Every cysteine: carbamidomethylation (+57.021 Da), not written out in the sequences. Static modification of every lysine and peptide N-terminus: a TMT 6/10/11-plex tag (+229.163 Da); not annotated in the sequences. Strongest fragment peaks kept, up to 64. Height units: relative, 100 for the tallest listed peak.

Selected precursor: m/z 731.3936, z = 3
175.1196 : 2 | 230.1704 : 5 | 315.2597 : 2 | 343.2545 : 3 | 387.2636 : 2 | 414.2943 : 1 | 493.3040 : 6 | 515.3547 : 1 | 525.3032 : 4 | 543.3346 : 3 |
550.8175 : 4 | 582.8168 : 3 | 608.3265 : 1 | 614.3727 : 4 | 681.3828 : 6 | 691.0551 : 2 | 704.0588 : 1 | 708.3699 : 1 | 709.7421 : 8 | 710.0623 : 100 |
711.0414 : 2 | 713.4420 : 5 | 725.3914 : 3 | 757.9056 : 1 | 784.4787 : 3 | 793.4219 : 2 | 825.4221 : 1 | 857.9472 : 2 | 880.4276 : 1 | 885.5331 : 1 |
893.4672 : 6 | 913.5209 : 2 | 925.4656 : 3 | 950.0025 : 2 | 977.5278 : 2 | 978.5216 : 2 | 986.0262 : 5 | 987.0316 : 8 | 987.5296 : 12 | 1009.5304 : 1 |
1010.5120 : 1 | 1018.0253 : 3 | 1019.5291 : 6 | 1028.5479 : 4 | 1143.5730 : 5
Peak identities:
175.12: y1+
230.17: tag ion
315.26: a1+
343.25: b1+
387.26: y4++
414.29: b2+
493.30: y6-CH4SO++
515.35: y2-NH3+
525.30: y6++
543.33: b3+
550.82: y7-CH4SO++
582.82: y7++
614.37: b4+
710.06: precursor-CH4SO+++
713.44: b5+
725.39: precursor-H2O+++
784.48: b6+
793.42: y12-CH4SO++
825.42: y12++
885.53: y5-NH3+
893.47: y14-CH4SO++
913.52: b7+
925.47: y14++
1009.53: b14++
1028.55: b8+
1143.57: b9+
Sequence: IAEAVAEDDM(+15.99)EQLKR, probability 99%
Mods: oxidation on M10
Formula: C87[13C]8H160N22[15N]2O32S
Calculated mass: 2191.1560 Da
Precursor mass error: +1.3 ppm
Matched intensity: 73%
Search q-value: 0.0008
Protein match: Ion transport domain-containing protein (CHLRE_09g390578v5, A0A2K3DE40)
Taxon: Chlamydomonas reinhardtii
Stretches of unproven order: M10-E11, Q12-K14

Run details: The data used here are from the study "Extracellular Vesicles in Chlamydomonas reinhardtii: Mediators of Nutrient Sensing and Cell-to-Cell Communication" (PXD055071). Species sampled: Chlamydomonas reinhardtii. The protein sample was treated with trypsin for digestion. Precursors were fragmented using HCD; instrument: Orbitrap Fusion.